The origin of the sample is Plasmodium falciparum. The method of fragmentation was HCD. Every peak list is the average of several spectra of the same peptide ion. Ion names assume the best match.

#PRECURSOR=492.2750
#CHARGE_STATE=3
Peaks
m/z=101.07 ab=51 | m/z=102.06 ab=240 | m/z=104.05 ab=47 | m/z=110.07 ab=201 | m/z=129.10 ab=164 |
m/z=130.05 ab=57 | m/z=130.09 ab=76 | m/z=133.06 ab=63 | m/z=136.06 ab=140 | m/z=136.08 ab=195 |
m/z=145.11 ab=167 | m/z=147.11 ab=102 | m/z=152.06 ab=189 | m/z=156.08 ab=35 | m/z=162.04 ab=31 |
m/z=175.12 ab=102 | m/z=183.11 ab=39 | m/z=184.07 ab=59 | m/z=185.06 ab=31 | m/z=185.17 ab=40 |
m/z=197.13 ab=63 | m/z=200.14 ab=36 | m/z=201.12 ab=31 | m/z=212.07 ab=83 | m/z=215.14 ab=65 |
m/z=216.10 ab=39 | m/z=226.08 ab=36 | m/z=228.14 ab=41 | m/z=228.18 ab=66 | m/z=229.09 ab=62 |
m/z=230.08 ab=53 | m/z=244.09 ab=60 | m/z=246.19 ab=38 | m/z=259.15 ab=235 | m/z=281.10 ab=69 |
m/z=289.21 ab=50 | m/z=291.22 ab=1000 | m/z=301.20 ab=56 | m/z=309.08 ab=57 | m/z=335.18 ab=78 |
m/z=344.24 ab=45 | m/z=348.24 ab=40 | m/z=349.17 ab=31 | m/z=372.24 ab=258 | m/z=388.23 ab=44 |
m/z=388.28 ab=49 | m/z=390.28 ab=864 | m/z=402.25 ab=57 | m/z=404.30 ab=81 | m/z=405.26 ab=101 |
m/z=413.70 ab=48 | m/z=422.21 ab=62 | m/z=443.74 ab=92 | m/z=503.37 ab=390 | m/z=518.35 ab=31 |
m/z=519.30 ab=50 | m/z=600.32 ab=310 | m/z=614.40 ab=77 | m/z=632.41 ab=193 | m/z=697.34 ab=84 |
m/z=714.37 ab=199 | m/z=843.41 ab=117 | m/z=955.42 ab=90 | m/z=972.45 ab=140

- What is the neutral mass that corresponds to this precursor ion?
  Applying (m/z − 1.00728) × 3 yields 1473.803 Da.

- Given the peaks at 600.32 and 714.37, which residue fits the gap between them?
  The gap comes to 114.05. The residue that fits is asparagine (N), residue mass 114.04.

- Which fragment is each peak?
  {"y1+": 291.22, "y2+": 390.28, "y3+": 503.37, "y4+": 632.41, "b1+": 259.15, "b2+": 372.24, "b4+": 600.32, "b5+": 714.37, "b6+": 843.41, "b7+": 972.45, "y4-H2O+": 614.40, "b5-NH3+": 697.34, "b7-NH3+": 955.42, "a2+": 344.24, "internal IN-CO": 200.14, "internal NE-CO": 216.10, "internal NE-H2O": 226.08, "internal IN": 228.14, "internal NN": 229.09, "internal NE": 244.09, "E immonium": 102.06, "cleaved tag": 145.11}

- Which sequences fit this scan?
  - [+144.1021]-NINNNEEIVK[+144.1021] | 99%

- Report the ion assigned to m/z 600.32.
  m/z 600.32 corresponds to b4+, i.e. the first 4 residues (NINN), charge 1+.